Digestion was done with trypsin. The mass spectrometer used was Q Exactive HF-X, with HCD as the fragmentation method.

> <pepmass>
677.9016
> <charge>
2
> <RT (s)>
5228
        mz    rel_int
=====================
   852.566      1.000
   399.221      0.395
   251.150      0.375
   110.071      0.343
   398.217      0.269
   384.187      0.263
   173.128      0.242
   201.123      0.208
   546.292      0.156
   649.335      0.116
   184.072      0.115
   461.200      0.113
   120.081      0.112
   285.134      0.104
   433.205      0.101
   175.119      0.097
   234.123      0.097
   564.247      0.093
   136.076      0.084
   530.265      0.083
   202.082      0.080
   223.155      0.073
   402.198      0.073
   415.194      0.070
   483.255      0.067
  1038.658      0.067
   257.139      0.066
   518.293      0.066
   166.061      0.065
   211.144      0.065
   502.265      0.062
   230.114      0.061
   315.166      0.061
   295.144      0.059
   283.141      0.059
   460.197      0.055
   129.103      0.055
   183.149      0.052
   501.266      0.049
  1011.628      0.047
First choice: QTNPLLILVDTK (confidence 60%)
Measured neutral mass: 1353.789 Da
Peak identities:
* 129.10 = y1-H2O
* 230.11 = b2
* 1011.63 = y9